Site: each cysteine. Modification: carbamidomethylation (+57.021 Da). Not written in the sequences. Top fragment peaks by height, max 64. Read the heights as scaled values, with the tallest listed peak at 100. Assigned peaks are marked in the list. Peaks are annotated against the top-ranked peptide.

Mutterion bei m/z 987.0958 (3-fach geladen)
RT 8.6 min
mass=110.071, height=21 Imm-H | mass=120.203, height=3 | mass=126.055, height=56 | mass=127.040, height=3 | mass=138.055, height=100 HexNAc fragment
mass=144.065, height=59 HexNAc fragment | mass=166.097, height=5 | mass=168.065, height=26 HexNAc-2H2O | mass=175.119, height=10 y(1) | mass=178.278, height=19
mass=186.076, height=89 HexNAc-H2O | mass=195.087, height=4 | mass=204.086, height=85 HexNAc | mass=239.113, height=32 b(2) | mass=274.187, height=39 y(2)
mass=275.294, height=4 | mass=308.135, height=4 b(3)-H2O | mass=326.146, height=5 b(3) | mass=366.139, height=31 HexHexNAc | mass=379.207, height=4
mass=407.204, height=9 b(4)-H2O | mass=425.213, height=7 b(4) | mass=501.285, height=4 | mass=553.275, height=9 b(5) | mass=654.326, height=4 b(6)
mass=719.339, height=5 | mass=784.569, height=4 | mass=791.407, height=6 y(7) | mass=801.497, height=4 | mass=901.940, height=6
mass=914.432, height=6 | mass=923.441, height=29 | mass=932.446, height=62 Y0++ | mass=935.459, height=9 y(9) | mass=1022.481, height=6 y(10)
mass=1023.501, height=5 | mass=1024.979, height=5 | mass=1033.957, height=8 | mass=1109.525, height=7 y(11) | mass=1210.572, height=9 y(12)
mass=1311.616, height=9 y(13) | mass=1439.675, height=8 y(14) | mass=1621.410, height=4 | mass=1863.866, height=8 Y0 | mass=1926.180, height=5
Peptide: HTSVQTTSSGSGPFTDVR, carrying O-linked sugar of composition HexNAc3Hex3 (+1095.397 Da) at an undetermined site
Assignment confidence: 90%
Not ruled out: nothing close

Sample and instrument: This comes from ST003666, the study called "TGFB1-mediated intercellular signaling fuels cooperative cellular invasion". The sample comes from Homo sapiens. The study asks how leader and follower cell subpopulations, isolated from a collectively invading cancer cell population by image-guided selection (SaGA), communicate during cooperative invasion. Conditioned media from the two subpopulations were compared by label-free proteomics to define differences in their secreted proteins. Conditions of this sample: material: conditioned medium; strain: leader subpopulation. Enzyme used for proteolysis: trypsin. Instrument: Thermo Orbitrap Fusion Lumos Tribrid (fragmentation by HCD).